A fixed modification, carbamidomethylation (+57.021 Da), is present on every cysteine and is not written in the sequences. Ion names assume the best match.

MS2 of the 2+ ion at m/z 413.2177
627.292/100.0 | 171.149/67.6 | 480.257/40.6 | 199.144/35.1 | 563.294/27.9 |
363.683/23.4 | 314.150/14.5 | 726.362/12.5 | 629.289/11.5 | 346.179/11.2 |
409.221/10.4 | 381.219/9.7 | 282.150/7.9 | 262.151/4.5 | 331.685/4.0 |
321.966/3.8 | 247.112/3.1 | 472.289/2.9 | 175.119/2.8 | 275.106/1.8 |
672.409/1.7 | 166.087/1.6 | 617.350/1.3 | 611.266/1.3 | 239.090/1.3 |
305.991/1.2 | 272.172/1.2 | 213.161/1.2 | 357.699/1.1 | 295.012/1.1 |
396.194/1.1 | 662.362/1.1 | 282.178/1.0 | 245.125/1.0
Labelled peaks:
175.119 → y1 +R
262.151 → y2 +S
409.221 → y3 +F
480.257 → y4 +A
627.292 → y5 +M(ox)
314.150 → y5++
726.362 → y6 +V
363.683 → y6++
199.144 → b2 +VV
346.179 → b3 +M(ox)
245.125 → y2-NH3
563.294 → y5-CH4SO
282.150 → y5-CH4SO++
662.362 → y6-CH4SO
331.685 → y6-CH4SO++
171.149 → a2
381.219 → p-CH4SO++
247.112 → int(VM(ox))
Suggested sequence: VVM(ox)AFSR, 0.99
Modified residues: oxidation on M3
Error: -0.7 ppm
Explained intensity: 91%
Cleavages seen: 6 of 6
Protein's organism: Homo sapiens
Precursor neutral mass: 824.421 Da

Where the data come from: Biological source: Homo sapiens. Dissociation method: HCD.